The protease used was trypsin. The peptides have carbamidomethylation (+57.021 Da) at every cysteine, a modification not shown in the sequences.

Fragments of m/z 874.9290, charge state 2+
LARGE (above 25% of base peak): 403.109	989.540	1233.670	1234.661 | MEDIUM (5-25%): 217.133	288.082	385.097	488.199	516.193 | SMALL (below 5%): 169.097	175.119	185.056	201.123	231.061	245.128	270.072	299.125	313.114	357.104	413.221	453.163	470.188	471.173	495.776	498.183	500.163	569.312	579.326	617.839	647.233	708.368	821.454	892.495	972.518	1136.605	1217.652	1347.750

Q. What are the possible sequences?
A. N[+0.9840]DGDIPFPAIEQYLR 0.98

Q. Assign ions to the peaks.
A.
y(1): 175.119
y(4): 579.326
y(5): 708.368
y(6): 821.454
y(7): 892.495
y(8): 989.540
y(9): 1136.605
y(10): 1233.670
b(2): 231.061
b(3): 288.082
b(4): 403.109
b(5): 516.193
y(8)-NH3: 972.518
b(3)-H2O: 270.072
b(4)-H2O: 385.097
b(5)-H2O: 498.183
a(5): 488.199
PA internal: 169.097
PF-CO internal: 217.133
PF internal: 245.128
PFPA internal: 413.221

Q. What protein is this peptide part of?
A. Synaptobrevin homolog YKT6 (SMACR_01930, A0A8S8ZGL1), residues 114 to 128.

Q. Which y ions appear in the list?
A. y1, y4, y5, y6, y7, y8, y9 and y10.